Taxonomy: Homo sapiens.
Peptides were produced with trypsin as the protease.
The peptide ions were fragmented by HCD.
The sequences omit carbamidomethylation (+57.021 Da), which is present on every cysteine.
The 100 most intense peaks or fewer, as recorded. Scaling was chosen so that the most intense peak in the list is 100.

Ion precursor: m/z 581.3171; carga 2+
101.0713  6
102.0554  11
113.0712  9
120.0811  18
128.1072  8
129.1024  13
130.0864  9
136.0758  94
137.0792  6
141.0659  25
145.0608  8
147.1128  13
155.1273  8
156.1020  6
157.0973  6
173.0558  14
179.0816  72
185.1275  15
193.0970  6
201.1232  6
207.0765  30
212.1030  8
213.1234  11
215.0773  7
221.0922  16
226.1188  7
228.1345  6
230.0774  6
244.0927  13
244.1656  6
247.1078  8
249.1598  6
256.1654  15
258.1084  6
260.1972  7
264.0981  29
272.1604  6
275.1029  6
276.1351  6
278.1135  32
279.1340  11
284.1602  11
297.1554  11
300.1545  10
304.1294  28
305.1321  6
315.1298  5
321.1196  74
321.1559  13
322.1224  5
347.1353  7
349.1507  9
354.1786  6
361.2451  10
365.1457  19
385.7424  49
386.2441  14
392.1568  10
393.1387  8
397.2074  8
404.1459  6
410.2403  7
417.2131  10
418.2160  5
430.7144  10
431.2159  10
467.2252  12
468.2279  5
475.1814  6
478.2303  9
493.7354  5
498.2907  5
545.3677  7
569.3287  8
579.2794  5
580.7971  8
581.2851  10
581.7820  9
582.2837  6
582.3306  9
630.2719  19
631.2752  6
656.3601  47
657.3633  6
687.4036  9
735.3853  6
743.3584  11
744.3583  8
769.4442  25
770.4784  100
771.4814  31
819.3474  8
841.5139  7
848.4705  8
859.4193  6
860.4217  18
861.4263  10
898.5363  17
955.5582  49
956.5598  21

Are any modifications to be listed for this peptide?
Yes. Modification(s): carbamylation on the N-terminus.

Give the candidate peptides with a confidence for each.
1. [Carbamyl]-YGGAPQALTLK	99%

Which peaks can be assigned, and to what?
* 101.0713 = immonium Q
* 129.1024 = y1-H2O
* 130.0864 = y1-NH3
* 136.0758 = immonium Y
* 137.0792 = immonium Y+i
* 147.1128 = y1
* 179.0816 = a1
* 185.1275 = int AL
* 207.0765 = b1
* 226.1188 = int PQ
* 260.1972 = y2
* 264.0981 = b2
* 297.1554 = int APQ
* 321.1196 = b3
* 322.1224 = b3+i
* 354.1786 = int GAPQ
* 361.2451 = y3
* 385.7424 = y7²⁺
* 386.2441 = y7²⁺+i
* 392.1568 = b4
* 410.2403 = int PQAL
* 545.3677 = y5
* 770.4784 = y7
* 771.4814 = y7+i
* 841.5139 = y8
* 898.5363 = y9
* 955.5582 = y10
* 956.5598 = y10+i

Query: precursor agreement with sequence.
Calc. m/z 581.3168, error +0.6 ppm.

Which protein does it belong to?
AP-2 complex subunit alpha-1 (AP2A1, O95782), residues 846 to 856.

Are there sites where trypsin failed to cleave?
No missed cleavages.

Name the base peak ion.
Identity of m/z 770.4784: y7 - the last 7 residues (PQALTLK), charge 1+.